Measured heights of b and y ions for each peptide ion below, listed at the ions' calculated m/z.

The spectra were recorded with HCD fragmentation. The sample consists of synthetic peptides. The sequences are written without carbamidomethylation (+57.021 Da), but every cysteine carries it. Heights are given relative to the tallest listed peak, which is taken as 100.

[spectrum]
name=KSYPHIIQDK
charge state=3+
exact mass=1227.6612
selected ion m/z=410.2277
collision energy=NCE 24
peak|mz|relative abundance|assignment
1|147.113|29|y1
2|216.134|2|b2
3|262.140|14|y2
4|307.158|27|b5++
5|377.216|15|y6++
6|379.198|3|b3
7|390.198|9|y3
8|420.242|3|b7++
9|425.743|100|y7++
10|503.282|57|y4
11|507.274|15|y8++
12|541.785|21|b9++
13|550.790|77|y9++
14|613.309|17|b5
15|616.366|54|y5
16|753.425|5|y6
17|850.478|19|y7

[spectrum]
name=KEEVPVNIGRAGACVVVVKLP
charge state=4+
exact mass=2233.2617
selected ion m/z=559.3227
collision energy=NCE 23
peak|mz|relative abundance|assignment
1|116.071|15|y1
2|229.155|5|y2
3|278.197|7|y5++
4|292.158|7|b5++
5|327.731|13|y6++
6|341.692|2|b6++
7|357.250|5|y3
8|398.714|6|b7++
9|441.246|2|b13+++
10|455.256|8|b8++
11|456.318|27|y4
12|486.256|12|b4
13|494.589|13|b14+++
14|527.612|6|b15+++
15|555.386|50|y5
16|560.635|10|b16+++
17|583.309|5|b5
18|593.658|2|b17+++
19|654.455|31|y6
20|661.365|14|b13++
21|663.390|11|y13++
22|682.377|9|b6
23|707.073|21|b20+++
24|719.932|10|y14++
25|741.380|78|b14++
26|776.953|12|y15++
27|790.914|100|b15++
28|796.420|12|b7
29|840.448|28|b16++
30|889.983|6|b17++

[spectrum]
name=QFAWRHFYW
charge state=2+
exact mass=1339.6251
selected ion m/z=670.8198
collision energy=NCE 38
peak|mz|relative abundance|assignment
1|205.097|59|y1
2|368.160|36|y2
3|568.775|29|b8++
4|808.389|33|y5
5|826.411|33|b6
6|994.468|37|y6
7|1065.505|100|y7
8|1212.574|42|y8

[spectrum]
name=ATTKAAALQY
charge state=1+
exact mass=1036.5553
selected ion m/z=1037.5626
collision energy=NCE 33
peak|mz|relative abundance|assignment
1|173.092|4|b2
2|310.140|11|y2
3|402.235|23|b4
4|473.272|92|b5
5|544.309|100|b6
6|615.346|97|b7
7|636.335|6|y6
8|728.430|79|b8
9|764.430|9|y7
10|856.489|38|b9
11|865.478|7|y8

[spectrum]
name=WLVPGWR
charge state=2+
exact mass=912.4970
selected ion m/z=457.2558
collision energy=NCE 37
peak|mz|relative abundance|assignment
1|175.119|22|y1
2|258.140|9|y4++
3|300.171|26|b2
4|361.198|3|y2
5|399.239|2|b3
6|418.220|8|y3
7|515.273|100|y4
8|614.341|43|y5
9|727.425|24|y6

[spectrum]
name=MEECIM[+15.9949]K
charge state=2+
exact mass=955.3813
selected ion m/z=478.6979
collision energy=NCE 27
peak|mz|relative abundance|assignment
1|147.113|9|y1
2|261.090|57|b2
3|284.135|1|y4++
4|294.148|19|y2
5|348.656|1|y5++
6|390.133|6|b3
7|407.232|9|y3
8|413.178|2|y6++
9|550.164|3|b4
10|567.263|22|y4
11|663.248|2|b5
12|696.305|100|y5
13|810.283|1|b6
14|825.348|79|y6

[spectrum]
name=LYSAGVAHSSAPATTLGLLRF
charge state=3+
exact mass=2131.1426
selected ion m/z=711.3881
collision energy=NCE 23
peak|mz|relative abundance|assignment
1|166.086|3|y1
2|277.155|33|b2
3|322.187|7|y2
4|359.734|3|y6++
5|364.187|8|b3
6|400.208|1|b8++
7|410.258|3|y7++
8|435.224|2|b4
9|435.271|11|y3
10|443.725|1|b9++
11|460.782|2|y8++
12|487.241|1|b10++
13|492.245|1|b5
14|522.759|3|b11++
15|544.827|34|y10++
16|548.355|12|y4
17|571.285|3|b12++
18|580.345|2|y11++
19|591.314|2|b6
20|605.377|100|y5
21|606.804|9|b13++
22|657.328|8|b14++
23|662.351|1|b7
24|707.852|6|b15++
25|718.461|31|y6
26|735.907|5|y14++
27|764.394|3|b16++
28|771.425|5|y15++
29|792.904|5|b17++
30|799.410|2|b8
31|819.509|19|y7
32|820.960|2|y16++
33|849.470|17|y17++
34|884.989|12|y18++
35|886.442|1|b9
36|905.989|1|b19++
37|920.556|11|y8
38|928.505|99|y19++
39|973.474|2|b10
40|984.039|4|b20++
41|991.594|5|y9
42|1010.037|13|y20++
43|1044.511|31|b11
44|1088.646|14|y10
45|1159.683|2|y11
46|1212.601|6|b13
47|1246.715|2|y12
48|1313.648|2|b14
49|1333.747|2|y13
50|1414.696|2|b15
51|1470.806|1|y14

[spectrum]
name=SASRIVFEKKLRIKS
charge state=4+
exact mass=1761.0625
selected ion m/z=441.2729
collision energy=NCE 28
peak|mz|relative abundance|assignment
1|106.050|6|y1
2|159.076|10|b2
3|201.608|1|b4++
4|234.145|2|y2
5|258.150|3|b5++
6|291.540|1|y7+++
7|307.685|2|b6++
8|372.758|3|y6++
9|383.577|5|y9+++
10|402.210|4|b4
11|416.599|1|y10+++
12|436.806|6|y7++
13|501.327|5|y8++
14|503.330|1|y4
15|506.328|3|y12+++
16|515.294|10|b5
17|535.338|100|y13+++
18|553.014|9|b14+++
19|559.017|58|y14+++
20|574.861|29|y9++
21|614.362|5|b6
22|616.414|4|y5
23|624.395|4|y10++
24|680.937|1|y11++
25|744.509|3|y6
26|761.430|1|b7
27|872.604|1|y7
28|890.473|1|b8